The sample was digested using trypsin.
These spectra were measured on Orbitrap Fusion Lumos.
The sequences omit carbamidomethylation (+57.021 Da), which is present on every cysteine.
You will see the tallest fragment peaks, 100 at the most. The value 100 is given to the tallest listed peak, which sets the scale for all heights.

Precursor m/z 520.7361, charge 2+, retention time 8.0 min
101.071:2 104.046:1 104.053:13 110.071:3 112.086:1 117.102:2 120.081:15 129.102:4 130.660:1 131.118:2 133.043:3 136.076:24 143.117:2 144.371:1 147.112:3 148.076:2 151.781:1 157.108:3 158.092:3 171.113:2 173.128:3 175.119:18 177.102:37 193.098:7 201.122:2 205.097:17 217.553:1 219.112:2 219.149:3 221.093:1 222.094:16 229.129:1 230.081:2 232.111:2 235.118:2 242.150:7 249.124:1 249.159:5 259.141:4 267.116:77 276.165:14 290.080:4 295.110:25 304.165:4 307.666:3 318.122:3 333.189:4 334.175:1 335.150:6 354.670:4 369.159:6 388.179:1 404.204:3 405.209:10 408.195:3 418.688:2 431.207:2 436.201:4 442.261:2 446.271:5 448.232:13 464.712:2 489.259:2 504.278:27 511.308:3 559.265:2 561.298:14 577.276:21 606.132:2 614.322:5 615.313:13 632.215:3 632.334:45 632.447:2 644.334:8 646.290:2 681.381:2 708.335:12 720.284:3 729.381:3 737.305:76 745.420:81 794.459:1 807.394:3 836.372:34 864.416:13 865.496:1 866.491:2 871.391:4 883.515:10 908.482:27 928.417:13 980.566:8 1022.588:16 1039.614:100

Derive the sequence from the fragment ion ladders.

Precursor m/z 520.7361 at 2+ works out to 1039.458 Da neutral mass.

Take water plus a proton (19.018) as the start and read the y series from the C-terminus:
y1 175.119: +156.101 = R
y2 335.150: +160.031 = C(+57.02)
y3 448.232: +113.082 = L/I
y4 577.276: +129.044 = E
y5 737.305: +160.029 = C(+57.02)
y6 836.372: +99.067 = V
End of the y ladder to MH+: 204.09 = tentatively F + G, order unknown

b-ion series, N-terminus onward, starting at 1.007 (a proton):
b2 205.097: +204.090 = tentatively F + G, order unknown
b3 304.165: +99.068 = V

These steps get as far as [204.090]VCELCR, leaving the gaps open. Leu and Ile weigh the same, so both are written L.

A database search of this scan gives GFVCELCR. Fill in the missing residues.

- GF: calculated 204.090, observed 204.090
The peptide's calculated mass is 1039.458 Da.

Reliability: 99%
Ions assigned: 112.086 immonium R-NH3, 120.081 immonium F, 133.043 immonium C(cam), 157.108 y1-H2O, 158.092 y1-NH3, 175.119 y1, 177.102 a2, 205.097 b2, 304.165 b3, 318.122 y2-NH3, 335.150 y2, 369.159 y5(2+), 418.688 y6(2+), 431.207 y3-NH3, 448.232 y3, 559.265 y4-H2O, 577.276 y4, 720.284 y5-NH3, 737.305 y5, 836.372 y6